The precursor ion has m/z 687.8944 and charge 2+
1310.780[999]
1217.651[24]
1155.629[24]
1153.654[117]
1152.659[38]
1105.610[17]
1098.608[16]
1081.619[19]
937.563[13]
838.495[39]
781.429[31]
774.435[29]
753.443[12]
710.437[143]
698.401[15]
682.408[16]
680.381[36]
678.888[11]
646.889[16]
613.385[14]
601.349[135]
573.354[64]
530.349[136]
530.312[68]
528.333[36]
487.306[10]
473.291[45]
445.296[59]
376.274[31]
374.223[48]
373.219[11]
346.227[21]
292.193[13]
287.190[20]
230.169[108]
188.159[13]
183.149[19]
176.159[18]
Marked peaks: whole tag = 230.169 | b(1) = 287.190 | a(2) = 346.227 | b(2) = 374.223 | y(1) = 376.274 | a(3) = 445.296 | b(3) = 473.291 | b(4) = 530.312 | y(3) = 530.349 | a(5) = 573.354 | b(5) = 601.349 | y(4)-CH4SO = 613.385 | p-H2O²⁺ = 678.888 | b(6) = 698.401 | y(5)-CH4SO = 710.437 | y(5) = 774.435 | y(7)-CH4SO = 838.495 | y(8)-CH4SO = 937.563
Candidate peptides:
1) [TMT6plex]-GSVGAPM[Oxidation]PGK[TMT6plex] - confident, 99%
Modifications: a TMT 6/10/11-plex tag on the N-terminus, oxidation on M7 and a TMT 6/10/11-plex tag on K10 | Intensity explained: 40%

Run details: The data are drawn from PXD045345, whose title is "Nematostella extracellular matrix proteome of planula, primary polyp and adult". Sampled organism(s): Nematostella vectensis. Proteins were subjected to digestion with trypsin. Spectra from Q Exactive.